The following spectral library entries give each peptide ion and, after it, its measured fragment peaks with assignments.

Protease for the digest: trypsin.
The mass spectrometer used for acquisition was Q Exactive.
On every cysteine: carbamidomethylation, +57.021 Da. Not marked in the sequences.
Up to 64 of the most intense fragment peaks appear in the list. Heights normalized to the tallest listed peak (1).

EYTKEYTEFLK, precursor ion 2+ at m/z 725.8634
102.056 <0.153> "a1"
120.081 <0.667> "F immonium"
129.103 <1.000> "y1-H2O"
130.087 <0.298> "y1-NH3"
136.076 <0.506> "Y immonium"
147.113 <0.393> "y1"
158.093 <0.047>
159.114 <0.207>
175.120 <0.222>
187.071 <0.066>
187.108 <0.076>
195.114 <0.029>
202.086 <0.073>
212.140 <0.056> "int. TK-H2O"
220.096 <0.034>
230.150 <0.200> "int. TK"
231.062 <0.029>
231.098 <0.074> "int. TE"
233.165 <0.045>
240.135 <0.035>
247.108 <0.228>
260.198 <0.171> "y2"
265.119 <0.581> "a2"
275.103 <0.051> "b2-H2O"
277.086 <0.048>
277.117 <0.041> "int. EF"
293.113 <0.122> "b2"
338.182 <0.142>
358.141 <0.030>
359.193 <0.027> "int. TKE"
376.151 <0.158> "b3-H2O"
378.168 <0.061> "int. TEF"
394.162 <0.054> "b3"
407.264 <0.126> "y3"
442.370 <0.027>
489.281 <0.073>
505.193 <0.046>
520.771 <0.027> "y8-NH3++"
522.257 <0.029> "b4"
536.308 <0.027> "y4"
580.313 <0.033>
602.363 <0.144>
615.277 <0.040>
633.288 <0.084> "b5-H2O"
637.355 <0.064> "y5"
651.306 <0.030> "b5"
662.300 <0.042>
701.432 <0.080>
717.814 <0.027>
800.422 <0.168> "y6"
802.475 <0.143>
908.505 <0.029>
909.493 <0.033>
911.447 <0.066> "y7-H2O"
929.462 <0.205> "y7"
931.511 <0.123>
1014.560 <0.078>
1057.552 <0.085> "y8"
1087.461 <0.047>
1115.443 <0.090>
1158.595 <0.037> "y9"
1200.606 <0.047>
1201.624 <0.029>
1438.507 <0.026>
P(correct): 0.99

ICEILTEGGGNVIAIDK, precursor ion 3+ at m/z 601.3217
101.071 <0.145>
102.056 <0.367> "E immonium"
104.053 <0.159>
110.072 <0.360>
120.081 <0.574>
127.051 <0.048>
129.103 <0.538> "y1-H2O"
130.086 <0.248> "y1-NH3"
131.118 <0.120>
133.044 <0.054> "C(cam) immonium"
136.076 <0.559>
147.113 <0.301> "y1"
155.082 <0.046>
157.134 <0.243>
159.092 <0.080>
169.061 <0.040>
172.072 <0.068> "int. GGG"
172.116 <0.134>
173.129 <0.048>
175.119 <0.192>
183.113 <0.088>
185.129 <0.146>
187.145 <1.000>
195.088 <0.064>
197.129 <0.063>
199.073 <0.044>
199.181 <0.038>
201.124 <0.138>
203.102 <0.055>
215.139 <0.337>
217.138 <0.201>
226.118 <0.058>
229.095 <0.046> "int. GGN"
232.141 <0.156>
243.134 <0.055>
244.166 <0.056>
262.140 <0.261> "y2"
274.122 <0.110> "b2"
285.228 <0.154>
290.081 <0.251>
310.178 <0.055>
312.157 <0.076>
340.159 <0.056>
357.184 <0.047>
375.224 <0.142> "y3"
395.197 <0.039>
397.146 <0.045>
403.165 <0.475> "b3"
425.808 <0.036>
442.280 <0.036>
442.525 <0.085>
446.265 <0.296> "y4"
453.245 <0.051>
470.299 <0.036>
497.220 <0.041>
516.248 <0.157> "b4"
559.346 <0.214> "y5"
599.290 <0.049>
641.311 <0.056>
658.410 <0.059> "y6"
716.408 <0.224>
831.433 <0.364>
944.520 <0.158>
945.509 <0.052>
P(correct): 0.99

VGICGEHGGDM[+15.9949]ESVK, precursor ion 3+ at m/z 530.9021
110.069 <0.818> "H immonium"
127.051 <0.059>
129.102 <1.000> "a2"
130.086 <0.682> "y1-NH3"
131.118 <0.111>
133.043 <0.605> "C(cam) immonium"
138.068 <0.046>
143.118 <0.807> "int. GI-CO"
147.113 <0.903> "y1"
157.097 <0.215> "b2"
165.434 <0.052>
171.113 <0.151> "int. GI"
218.060 <0.127> "int. CG"
246.181 <0.282> "y2"
256.790 <0.055>
274.121 <0.082> "int. IC"
324.134 <0.052>
331.140 <0.065>
333.213 <0.275> "y3"
347.102 <0.205> "int. CGE"
367.134 <0.078> "int. HGGD"
444.250 <0.061> "y4-H2O"
444.373 <0.148>
456.715 <0.053>
482.779 <0.129>
484.160 <0.122> "int. CGEH"
488.209 <0.124> "y9++"
545.295 <0.111> "y5-CH4SO"
603.444 <0.069>
626.267 <0.064>
629.763 <0.088>
654.262 <0.068>
661.263 <0.172> "y12++"
746.311 <0.118> "y14++"
751.707 <0.061>
774.360 <0.583> "y8-CH4SO"
838.359 <0.228> "y8"
911.420 <0.341> "y9-CH4SO"
962.695 <0.057>
975.413 <0.105> "y9"
1257.515 <0.489> "y12-CH4SO"
P(correct): 0.99